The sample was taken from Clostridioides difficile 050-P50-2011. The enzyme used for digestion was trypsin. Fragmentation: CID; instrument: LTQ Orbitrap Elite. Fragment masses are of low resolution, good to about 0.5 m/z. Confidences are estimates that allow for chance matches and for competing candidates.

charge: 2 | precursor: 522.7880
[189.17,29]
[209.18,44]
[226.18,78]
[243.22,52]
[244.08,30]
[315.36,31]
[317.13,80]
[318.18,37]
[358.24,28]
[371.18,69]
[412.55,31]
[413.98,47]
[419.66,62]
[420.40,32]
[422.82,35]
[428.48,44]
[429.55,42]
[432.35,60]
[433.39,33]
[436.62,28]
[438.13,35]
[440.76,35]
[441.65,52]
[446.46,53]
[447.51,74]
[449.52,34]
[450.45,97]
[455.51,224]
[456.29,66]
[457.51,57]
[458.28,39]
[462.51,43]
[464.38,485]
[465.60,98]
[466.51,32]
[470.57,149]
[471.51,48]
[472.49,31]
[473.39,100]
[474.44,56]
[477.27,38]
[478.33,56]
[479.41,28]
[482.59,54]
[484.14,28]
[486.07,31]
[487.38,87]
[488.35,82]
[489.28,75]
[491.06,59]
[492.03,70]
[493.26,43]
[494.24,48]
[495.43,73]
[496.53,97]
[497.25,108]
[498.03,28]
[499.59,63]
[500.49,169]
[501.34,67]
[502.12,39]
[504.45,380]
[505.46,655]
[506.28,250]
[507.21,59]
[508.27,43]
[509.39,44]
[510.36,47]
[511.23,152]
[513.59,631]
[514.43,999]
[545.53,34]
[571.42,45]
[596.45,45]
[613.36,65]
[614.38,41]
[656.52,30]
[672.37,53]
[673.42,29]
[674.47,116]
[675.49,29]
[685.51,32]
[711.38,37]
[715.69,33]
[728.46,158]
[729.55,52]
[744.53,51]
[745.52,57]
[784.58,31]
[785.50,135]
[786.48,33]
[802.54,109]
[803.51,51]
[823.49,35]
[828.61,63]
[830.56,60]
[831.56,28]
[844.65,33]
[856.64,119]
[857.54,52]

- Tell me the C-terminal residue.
  V (valine).

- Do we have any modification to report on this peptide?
  No, there is none to report.

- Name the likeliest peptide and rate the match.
  NKQEIDKAV
Chance of being right: 99%
Alternatives: none

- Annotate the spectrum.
  y2 189.17 | b2-NH3 226.18 | b2 243.22 | y4 432.35 | b8^2 464.38 | b4 500.49 | b4 M+1 501.34 | precursor-H2O^2 513.59 | b5 613.36 | y6 674.47 | y6 M+1 675.49 | b6-NH3 711.38 | b6 728.46 | b6 M+1 729.55 | y7-NH3 785.50 | y7-NH3 M+1 786.48 | y7 802.54 | y7 M+1 803.51 | b7 856.64 | b7 M+1 857.54

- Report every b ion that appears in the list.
  b2, b4, b5, b6, b7 and b8.